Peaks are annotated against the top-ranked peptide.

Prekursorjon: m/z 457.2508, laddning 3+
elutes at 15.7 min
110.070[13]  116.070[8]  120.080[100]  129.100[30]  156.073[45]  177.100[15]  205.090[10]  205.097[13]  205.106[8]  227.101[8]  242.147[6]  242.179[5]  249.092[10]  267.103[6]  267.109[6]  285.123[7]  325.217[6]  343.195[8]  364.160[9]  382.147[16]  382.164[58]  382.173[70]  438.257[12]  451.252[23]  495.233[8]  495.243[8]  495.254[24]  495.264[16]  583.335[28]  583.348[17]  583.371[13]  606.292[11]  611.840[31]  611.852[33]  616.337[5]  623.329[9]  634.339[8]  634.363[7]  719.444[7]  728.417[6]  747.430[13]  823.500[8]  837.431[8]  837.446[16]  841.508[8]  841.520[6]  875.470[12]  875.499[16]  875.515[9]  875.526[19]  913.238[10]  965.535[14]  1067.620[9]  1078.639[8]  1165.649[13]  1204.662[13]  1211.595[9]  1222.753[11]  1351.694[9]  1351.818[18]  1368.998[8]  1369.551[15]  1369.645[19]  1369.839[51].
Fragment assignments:
| m/z | ion |
|---|---|
| 110.070 | immonium H |
| 120.080 | immonium F |
| 156.073 | y1+ |
| 177.100 | a2+ |
| 205.097 | b2+ |
| 227.101 | internal PE |
| 242.147 | internal IQ |
| 267.109 | y2-H2O+ |
| 285.123 | y2+ |
| 343.195 | internal TIQ |
| 364.160 | y3-H2O+ |
| 382.173 | y3+ |
| 438.257 | b8++ |
| 451.252 | p-H2O+++ |
| 495.254 | y4+ |
| 583.335 | y10++ |
| 606.292 | y5-NH3+ |
| 611.840 | y11++ |
| 616.337 | b6-H2O+ |
| 623.329 | y5+ |
| 634.363 | b6+ |
| 719.444 | a7+ |
| 747.430 | b7+ |
| 837.446 | y7+ |
| 875.499 | b8+ |
| 965.535 | y8+ |
| 1067.620 | b10-H2O+ |
| 1078.639 | y9+ |
| 1165.649 | y10+ |
| 1204.662 | y11-H2O+ |
First choice: FGSLKTIQIPEH (prob. 99%)
Modifications: none
Elemental formula: C63H100N16O18
Monoisotopic mass: 1368.7402 Da
Precursor mass error: -7.0 ppm
Share of listed intensity explained: 54%
Backbone bonds with an ion: 11 of 11
Protein match: Nuclear receptor coactivator 4 (NCOA4, Q13772)
Residues: 154-165
Observed mass: 1368.731 Da
Residues the ladder does not order: none

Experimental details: The sample is from Homo sapiens. Sample conditions: run type: fraction series; strain: IHW09060; material: HLA-homozygous B lymphoblastoid cells; medium: RPMI with 15% fetal bovine serum and sodium pyruvate; extract: HLA-DQ-bound peptides (SPVL3 antibody affinity eluate); fraction: RP-HPLC fraction 20. Take into account that no protease digestion was applied to these peptides. The instrument used was TripleTOF 5600.